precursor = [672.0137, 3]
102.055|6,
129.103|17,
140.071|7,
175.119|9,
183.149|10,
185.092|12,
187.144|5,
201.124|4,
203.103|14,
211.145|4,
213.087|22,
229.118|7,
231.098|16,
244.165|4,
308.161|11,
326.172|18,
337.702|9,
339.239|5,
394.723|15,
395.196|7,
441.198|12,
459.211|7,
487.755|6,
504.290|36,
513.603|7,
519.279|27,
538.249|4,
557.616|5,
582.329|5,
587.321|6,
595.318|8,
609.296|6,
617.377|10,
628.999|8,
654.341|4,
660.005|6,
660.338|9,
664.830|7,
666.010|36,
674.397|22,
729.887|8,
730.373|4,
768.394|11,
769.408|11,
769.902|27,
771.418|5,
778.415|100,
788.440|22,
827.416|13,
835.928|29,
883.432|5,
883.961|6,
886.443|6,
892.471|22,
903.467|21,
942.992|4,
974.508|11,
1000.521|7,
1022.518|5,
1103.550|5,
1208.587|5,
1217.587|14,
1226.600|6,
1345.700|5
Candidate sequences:
1) ETLDPIKNEADNGLSNKR - about even
2) ETIDPIKNEADNGLSNKR - about even
Neutral mass: 2013.019 Da
Peaks accounted for, assuming the first:
102.055: a1+
175.119: y1+
183.149: int(PI-CO)
201.124: int(LS)
203.103: a2+
211.145: int(PI)
213.087: b2-H2O+
229.118: int(LD)
231.098: b2+
326.172: b3-H2O+
337.702: y6++
339.239: int(PIK)
394.723: y7++
441.198: b4-H2O+
459.211: b4+
487.755: y9++
504.290: y4+
538.249: b5-H2O+
582.329: int(PIKNE)
595.318: y16+++
609.296: y11++
617.377: y5+
628.999: y17+++
664.830: y12-NH3++
666.010: prec-H2O+++
674.397: y6+
729.887: y13++
769.408: y14-H2O++
769.902: y14-NH3++
771.418: y7-NH3+
778.415: y14++
788.440: y7+
827.416: y15-NH3++
835.928: y15++
883.961: y16-NH3++
886.443: y8-NH3+
892.471: y16++
903.467: y8+
942.992: y17++
974.508: y9+
1022.518: b9-H2O+
1103.550: y10+
1208.587: b11-H2O+
1217.587: y11+
1226.600: b11+
1345.700: y12+

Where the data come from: Species in the dataset: Nitratidesulfovibrio vulgaris str. Hildenborough and Methanococcus maripaludis S2. Recorded for this sample: treatment: monoculture; material: whole cells; medium: CCMA medium, anaerobic, 37 °C; time: stationary phase. Protein digestion was performed with trypsin. Mass spectrometer: Orbitrap Exploris 480. Fragmentation method: HCD.